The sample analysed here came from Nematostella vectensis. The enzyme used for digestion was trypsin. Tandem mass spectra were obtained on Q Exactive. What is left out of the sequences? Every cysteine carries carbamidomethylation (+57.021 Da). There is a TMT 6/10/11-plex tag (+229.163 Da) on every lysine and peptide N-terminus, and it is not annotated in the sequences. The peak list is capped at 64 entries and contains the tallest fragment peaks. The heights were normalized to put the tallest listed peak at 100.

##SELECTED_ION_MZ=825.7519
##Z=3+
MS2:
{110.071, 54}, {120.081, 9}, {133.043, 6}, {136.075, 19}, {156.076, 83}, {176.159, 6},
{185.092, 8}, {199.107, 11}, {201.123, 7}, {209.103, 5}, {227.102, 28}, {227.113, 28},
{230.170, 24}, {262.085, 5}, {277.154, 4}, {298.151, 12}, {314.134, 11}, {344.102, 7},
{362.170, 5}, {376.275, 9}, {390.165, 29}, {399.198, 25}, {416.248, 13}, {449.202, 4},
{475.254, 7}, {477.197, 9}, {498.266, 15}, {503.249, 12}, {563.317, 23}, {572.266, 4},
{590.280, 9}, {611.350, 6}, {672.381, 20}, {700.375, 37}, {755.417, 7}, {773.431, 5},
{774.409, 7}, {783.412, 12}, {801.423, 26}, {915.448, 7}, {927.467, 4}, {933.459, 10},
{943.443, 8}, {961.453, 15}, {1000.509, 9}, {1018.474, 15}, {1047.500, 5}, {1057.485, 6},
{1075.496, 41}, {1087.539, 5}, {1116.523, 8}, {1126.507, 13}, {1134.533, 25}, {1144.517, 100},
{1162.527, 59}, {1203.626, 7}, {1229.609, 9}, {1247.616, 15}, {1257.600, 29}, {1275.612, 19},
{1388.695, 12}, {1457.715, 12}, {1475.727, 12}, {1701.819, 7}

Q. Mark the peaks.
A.
110.07,H immonium
120.08,F immonium
133.04,C(cam) immonium
136.08,Y immonium
156.08,y1
185.09,int(SP)
199.11,int(PE-CO)
201.12,int(SL)
209.10,y2-H2O
227.10,int(PE)
227.11,y2
230.17,whole tag
262.09,int(TC)
277.15,int(YI)
298.15,y3
314.13,int(SPE)
390.17,int(PEY)
399.20,y4
416.25,b1
477.20,int(SPEY)
498.27,y5
503.25,int(PEYI)
563.32,b2
611.35,y6
672.38,a3
700.38,b3
773.43,a4
774.41,y7
783.41,b4-H2O
801.42,b4
933.46,a5
943.44,b5-H2O
961.45,b5
1000.51,y9
1018.47,b6
1047.50,a7
1057.49,b7-H2O
1075.50,b7
1087.54,y10
1134.53,a8
1144.52,b8-H2O
1162.53,b8
1247.62,a9
1257.60,b9-H2O
1275.61,b9
1388.70,b10
1457.72,b11-H2O
1475.73,b11
1701.82,b13

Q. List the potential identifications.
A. WFHTCGGSLISPEYIVTAAH
How sure: high